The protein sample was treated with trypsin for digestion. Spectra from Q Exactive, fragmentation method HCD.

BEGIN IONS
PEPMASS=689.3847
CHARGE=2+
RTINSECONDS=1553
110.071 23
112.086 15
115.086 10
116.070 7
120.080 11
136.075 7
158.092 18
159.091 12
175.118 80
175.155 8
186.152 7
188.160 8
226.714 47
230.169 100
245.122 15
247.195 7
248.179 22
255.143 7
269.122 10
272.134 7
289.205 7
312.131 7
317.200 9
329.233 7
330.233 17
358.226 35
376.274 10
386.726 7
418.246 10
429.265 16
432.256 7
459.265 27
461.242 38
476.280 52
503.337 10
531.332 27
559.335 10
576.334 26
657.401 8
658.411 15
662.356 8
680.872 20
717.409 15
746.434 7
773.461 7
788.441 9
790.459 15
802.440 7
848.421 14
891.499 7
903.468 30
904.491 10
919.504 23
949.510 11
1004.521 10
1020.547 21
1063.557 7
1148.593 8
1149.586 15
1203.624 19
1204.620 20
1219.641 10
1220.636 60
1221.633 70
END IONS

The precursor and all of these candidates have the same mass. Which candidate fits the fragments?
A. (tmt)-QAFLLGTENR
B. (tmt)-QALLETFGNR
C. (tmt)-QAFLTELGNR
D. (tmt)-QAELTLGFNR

Final answer: C, (tmt)-QAFLTELGNR. How many b and y ions does each candidate match? 8 for A, 6 for B, 10 for C and 6 for D.

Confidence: 99%
Fragment matches: {"175.118": "y1", "459.265": "y4", "802.440": "y7", "949.510": "y8", "1020.547": "y9", "358.226": "b1", "429.265": "b2", "576.334": "b3", "790.459": "b5", "919.504": "b6", "158.092": "y1-NH3", "272.134": "y2-NH3", "330.233": "a1", "891.499": "a6", "680.872": "parent-NH3(2+)", "112.086": "imm R-NH3", "120.080": "imm F", "230.169": "intact tag"}